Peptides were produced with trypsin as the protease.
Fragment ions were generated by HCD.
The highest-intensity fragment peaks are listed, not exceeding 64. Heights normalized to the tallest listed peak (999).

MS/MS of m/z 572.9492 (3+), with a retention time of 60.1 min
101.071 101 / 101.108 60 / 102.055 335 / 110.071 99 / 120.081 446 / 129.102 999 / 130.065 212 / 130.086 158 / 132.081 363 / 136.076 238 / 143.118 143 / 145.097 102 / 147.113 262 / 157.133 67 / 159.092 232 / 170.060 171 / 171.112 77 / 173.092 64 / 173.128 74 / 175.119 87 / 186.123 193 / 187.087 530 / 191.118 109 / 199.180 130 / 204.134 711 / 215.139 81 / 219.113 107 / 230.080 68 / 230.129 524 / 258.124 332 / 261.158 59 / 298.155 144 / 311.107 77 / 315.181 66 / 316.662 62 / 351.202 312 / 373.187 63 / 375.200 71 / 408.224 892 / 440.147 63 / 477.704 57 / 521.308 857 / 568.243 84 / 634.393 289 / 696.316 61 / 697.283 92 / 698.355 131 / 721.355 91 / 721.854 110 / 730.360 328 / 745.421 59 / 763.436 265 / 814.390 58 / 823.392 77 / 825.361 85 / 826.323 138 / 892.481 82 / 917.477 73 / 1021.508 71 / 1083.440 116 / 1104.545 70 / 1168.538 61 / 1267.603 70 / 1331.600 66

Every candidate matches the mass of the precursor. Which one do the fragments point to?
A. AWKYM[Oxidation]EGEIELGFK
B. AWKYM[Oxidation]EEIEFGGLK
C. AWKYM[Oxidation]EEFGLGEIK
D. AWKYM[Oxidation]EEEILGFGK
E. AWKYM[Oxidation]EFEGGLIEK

D

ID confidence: 0.99
Fragment annotation: 147.113 y1, 204.134 y2, 351.202 y3, 408.224 y4, 521.308 y5, 261.158 y5++, 634.393 y6, 763.436 y7, 892.481 y8, 730.360 y12++, 823.392 y13++, 258.124 b2, 696.316 b5, 825.361 b6, 477.704 b7++, 1083.440 b8, 129.102 y1-H2O, 130.086 y1-NH3, 186.123 y2-H2O, 745.421 y7-H2O, 721.355 y12-H2O++, 814.390 y13-H2O++, 230.129 a2, 143.118 internal LG-CO, 171.112 internal LG, 311.107 internal YM[Oxidation], 315.181 internal WK, 375.200 internal LGFG, 440.147 internal YM[Oxidation]E, 568.243 internal KYM[Oxidation]E, 101.108 imm K, 102.055 imm E, 120.081 imm F, 136.076 imm Y, 159.092 imm W, 721.854 y12-H2O++ M+1